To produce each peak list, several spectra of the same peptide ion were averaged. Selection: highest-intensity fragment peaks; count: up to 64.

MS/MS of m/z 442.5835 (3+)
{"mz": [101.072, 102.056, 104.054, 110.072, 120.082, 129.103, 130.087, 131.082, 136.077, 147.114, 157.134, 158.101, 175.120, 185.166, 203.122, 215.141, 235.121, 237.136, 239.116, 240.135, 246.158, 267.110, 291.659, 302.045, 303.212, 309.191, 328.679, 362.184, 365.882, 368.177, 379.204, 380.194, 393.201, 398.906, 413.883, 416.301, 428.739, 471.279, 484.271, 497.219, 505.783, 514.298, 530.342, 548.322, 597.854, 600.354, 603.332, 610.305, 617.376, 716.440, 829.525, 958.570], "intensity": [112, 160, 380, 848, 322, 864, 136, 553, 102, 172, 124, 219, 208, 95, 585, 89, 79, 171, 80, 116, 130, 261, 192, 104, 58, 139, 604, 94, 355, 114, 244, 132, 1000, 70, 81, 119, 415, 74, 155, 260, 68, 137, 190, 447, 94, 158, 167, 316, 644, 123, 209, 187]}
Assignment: MVHELVSNLRK (99%)
Mods: none
Elemental formula: C57H100N18O16S
Monoisotopic mass: 1324.7285 Da
Explained intensity: 58%
Backbone bonds with an ion: 10 of 10
Protein's organism: Escherichia coli
Order taken from the database: none
Peak labels:
ion	m/z
y1-H2O	129.103
imm H	110.072
y5	617.376
a2	203.122
y9(2+)	548.322
imm M	104.054
y9(3+)	365.882
b5	610.305
int. HE	267.110
b4	497.219
y7	829.525
y4	530.342
y8	958.570
y1	147.114
int. VH	237.136
imm E	102.056
y5-NH3	600.354
y5(2+)	309.191
y1-NH3	130.087
int. HEL	380.194
y6	716.440
y3	416.301
b3	368.177
y10(2+)	597.854
int. HEL-H2O	362.184
int. HE-CO	239.116
y8-NH3(2+)	471.279
y10(3+)	398.906
y2	303.212

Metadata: The sample derives from Escherichia coli. Fragmented by HCD.